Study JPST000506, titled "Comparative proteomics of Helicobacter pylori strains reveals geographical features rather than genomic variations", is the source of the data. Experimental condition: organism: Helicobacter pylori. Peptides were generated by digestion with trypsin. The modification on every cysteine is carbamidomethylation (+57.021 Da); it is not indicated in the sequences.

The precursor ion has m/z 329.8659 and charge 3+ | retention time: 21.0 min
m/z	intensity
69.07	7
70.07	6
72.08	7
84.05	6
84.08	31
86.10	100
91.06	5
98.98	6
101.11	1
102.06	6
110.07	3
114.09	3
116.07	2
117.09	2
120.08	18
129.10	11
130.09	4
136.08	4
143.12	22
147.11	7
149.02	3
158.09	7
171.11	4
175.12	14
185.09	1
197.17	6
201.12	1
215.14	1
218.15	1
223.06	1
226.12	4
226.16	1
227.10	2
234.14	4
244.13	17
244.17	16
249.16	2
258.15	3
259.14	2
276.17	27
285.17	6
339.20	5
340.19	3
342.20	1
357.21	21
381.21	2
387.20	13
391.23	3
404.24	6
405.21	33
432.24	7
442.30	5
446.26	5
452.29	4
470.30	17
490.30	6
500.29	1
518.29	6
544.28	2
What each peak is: y1 +R = 175.12; y2 +T = 276.17; y3 +E = 405.21; y4 +I = 518.29; b2 +KD = 244.13; b3 +L = 357.21; b4 +L = 470.30; y1-NH3 = 158.09; y2-NH3 = 259.14; y3-H2O = 387.20; y4-H2O = 500.29; b2-H2O = 226.12; b2-NH3 = 227.10; b3-H2O = 339.20; b3-NH3 = 340.19; b4-H2O = 452.29; a1 = 101.11; a4 = 442.30; internal DLL = 342.20; imm E-H2O = 84.05; imm K-NH3 = 84.08; imm L/I = 86.10; imm E = 102.06
Possible identities: {"KDLLIETR": "99%"}
Modifications: none
Chemical formula: C43H78N12O14
Monoisotopic mass: 986.5760 Da
Precursor mass error: -0.2 ppm
Matched intensity: 63%
Neutral mass: 986.576 Da
Order taken from the database: K1-D2